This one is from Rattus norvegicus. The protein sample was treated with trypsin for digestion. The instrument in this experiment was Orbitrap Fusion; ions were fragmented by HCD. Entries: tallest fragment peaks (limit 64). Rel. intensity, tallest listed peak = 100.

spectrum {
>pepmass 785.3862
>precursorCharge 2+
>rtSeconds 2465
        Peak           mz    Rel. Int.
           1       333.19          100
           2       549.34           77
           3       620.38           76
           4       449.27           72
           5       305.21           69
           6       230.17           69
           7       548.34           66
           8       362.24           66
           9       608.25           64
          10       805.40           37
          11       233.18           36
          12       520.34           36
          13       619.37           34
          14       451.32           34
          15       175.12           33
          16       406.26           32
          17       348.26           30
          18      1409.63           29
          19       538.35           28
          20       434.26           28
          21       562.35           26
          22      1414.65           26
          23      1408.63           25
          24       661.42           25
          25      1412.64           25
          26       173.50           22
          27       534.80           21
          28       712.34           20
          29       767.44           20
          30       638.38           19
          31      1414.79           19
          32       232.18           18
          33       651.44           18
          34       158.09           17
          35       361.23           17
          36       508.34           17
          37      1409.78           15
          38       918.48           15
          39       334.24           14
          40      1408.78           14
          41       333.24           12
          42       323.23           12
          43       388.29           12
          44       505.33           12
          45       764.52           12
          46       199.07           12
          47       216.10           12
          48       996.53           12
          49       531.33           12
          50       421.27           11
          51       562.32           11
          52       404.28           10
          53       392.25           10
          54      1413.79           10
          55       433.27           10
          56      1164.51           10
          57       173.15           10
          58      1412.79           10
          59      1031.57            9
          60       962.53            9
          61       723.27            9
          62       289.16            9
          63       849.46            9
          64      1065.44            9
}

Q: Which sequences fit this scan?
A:
* [TMTpro]-TVGVWDC[Carbamidomethyl]DTGR: 99%

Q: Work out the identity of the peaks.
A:
* 158.09 = y1-NH3
* 175.12 = y1
* 305.21 = cleaved tag
* 333.19 = y3
* 406.26 = b1
* 505.33 = b2
* 562.35 = b3
* 608.25 = y5
* 661.42 = b4
* 723.27 = y6
* 962.53 = b6
* 1065.44 = y9
* 1164.51 = y10

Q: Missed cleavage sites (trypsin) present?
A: No.

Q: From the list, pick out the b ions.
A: b1, b2, b3, b4 and b6.

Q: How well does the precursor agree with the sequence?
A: That is an error of 0.0 ppm, since the calculated m/z is 785.3862.